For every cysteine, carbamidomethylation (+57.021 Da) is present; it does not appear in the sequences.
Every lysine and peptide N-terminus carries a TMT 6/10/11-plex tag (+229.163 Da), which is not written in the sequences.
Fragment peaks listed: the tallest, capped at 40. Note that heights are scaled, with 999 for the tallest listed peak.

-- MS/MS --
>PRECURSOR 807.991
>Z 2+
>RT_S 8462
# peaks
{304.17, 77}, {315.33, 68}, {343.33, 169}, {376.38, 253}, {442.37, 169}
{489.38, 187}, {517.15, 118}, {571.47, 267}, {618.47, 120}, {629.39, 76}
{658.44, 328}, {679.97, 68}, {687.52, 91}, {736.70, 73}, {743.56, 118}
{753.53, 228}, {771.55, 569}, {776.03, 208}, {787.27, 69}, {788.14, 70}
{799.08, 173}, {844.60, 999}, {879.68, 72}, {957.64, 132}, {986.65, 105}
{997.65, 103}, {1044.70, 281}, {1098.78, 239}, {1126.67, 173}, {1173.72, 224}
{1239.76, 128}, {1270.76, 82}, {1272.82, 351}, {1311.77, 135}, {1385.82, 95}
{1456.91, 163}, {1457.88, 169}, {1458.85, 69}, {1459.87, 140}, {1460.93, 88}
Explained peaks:
315.33: a1+
343.33: b1+
376.38: y1+
442.37: b2+
489.38: y2+
571.47: b3+
618.47: y3+
658.44: b4+
743.56: a5+
753.53: b5-H2O+
771.55: b5+
799.08: precursor-H2O++
844.60: y5+
957.64: y6+
997.65: b7+
1044.70: y7+
1126.67: b8+
1173.72: y8+
1239.76: b9+
1272.82: y9+
Peptide: LVESLPQ[+0.9840]EIK
ID confidence: confident, 98%
Other candidates: -
Chemical formula: C68[13C]8H129N13[15N]2O22
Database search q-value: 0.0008
Protein: Large ribosomal subunit protein bL12m (MRPL12, P52815)
Protein positions: 164-173
Precursor neutral mass: 1613.967 Da

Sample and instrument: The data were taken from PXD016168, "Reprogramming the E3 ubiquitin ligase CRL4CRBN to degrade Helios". Species sampled: Homo sapiens. For digestion, trypsin was used. MS2 spectra: CID, acquired on Orbitrap Fusion Lumos. Expect fragment mass errors of up to 0.5 m/z.